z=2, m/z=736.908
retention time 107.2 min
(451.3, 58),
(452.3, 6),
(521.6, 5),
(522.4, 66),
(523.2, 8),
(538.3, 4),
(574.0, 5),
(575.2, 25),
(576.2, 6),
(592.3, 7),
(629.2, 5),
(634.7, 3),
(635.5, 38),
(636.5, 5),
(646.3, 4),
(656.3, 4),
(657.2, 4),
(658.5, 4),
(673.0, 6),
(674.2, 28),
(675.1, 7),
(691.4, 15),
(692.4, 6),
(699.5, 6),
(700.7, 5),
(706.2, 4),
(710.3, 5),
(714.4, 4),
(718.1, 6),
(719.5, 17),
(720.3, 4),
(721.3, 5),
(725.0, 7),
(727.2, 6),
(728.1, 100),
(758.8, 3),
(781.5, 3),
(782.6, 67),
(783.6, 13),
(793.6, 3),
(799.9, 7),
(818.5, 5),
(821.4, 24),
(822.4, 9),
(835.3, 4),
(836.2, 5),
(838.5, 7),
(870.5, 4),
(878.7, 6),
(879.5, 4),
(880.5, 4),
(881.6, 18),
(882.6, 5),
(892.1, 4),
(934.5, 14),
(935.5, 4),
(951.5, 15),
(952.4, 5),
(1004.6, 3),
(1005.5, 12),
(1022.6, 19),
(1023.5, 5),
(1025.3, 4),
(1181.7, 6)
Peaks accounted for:
451.3	y1 +K(tmtpro)
522.4	y2 +A
635.5	y3 +L
782.6	y4 +F
881.6	y5 +V
1181.7	y8 +GNE
673.0	y9²⁺ +Y
592.3	b5
691.4	b6 +V
838.5	b7 +F
951.5	b8 +L
1022.6	b9 +A
575.2	b5-NH3
674.2	b6-NH3
821.4	b7-NH3
934.5	b8-NH3
1004.6	b9-H2O
1005.5	b9-NH3
728.1	p-H2O²⁺
452.3	y1 M+1
523.2	y2 M+1
576.2	b5-NH3 M+1
636.5	y3 M+1
675.1	b6-NH3 M+1
692.4	b6 M+1
783.6	y4 M+1
822.4	b7-NH3 M+1
882.6	y5 M+1
935.5	b8-NH3 M+1
952.4	b8 M+1
1023.5	b9 M+1
Proposed sequence: QYGNEVFLAK(tmtpro)
How sure: 0.99
Formula: C62[13C]7H106N14[15N]2O19
Calculated monoisotopic mass: 1471.7996 Da
Backbone bonds with an ion: 7 of 9
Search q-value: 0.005
Protein match: T-complex protein 1 subunit theta (CCT8, P50990)
Location: 172-181
Organism: Homo sapiens
Precursor neutral mass: 1471.801 Da
Order not fixed by the main ion series: G3-E5

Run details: The biological source of the sample is Homo sapiens. Sample details: strain: HEK293A; material: cells; extract: streptavidin pulldown of biotinylated proteins; multiplexed conditions: Galphaq(Q209L)-TurboID, Galphaq(wild type)-TurboID, TurboID-CaaX control. Protease: trypsin. Precursors were fragmented using CID; instrument: Orbitrap Fusion. Fragment tolerance: 0.5 m/z.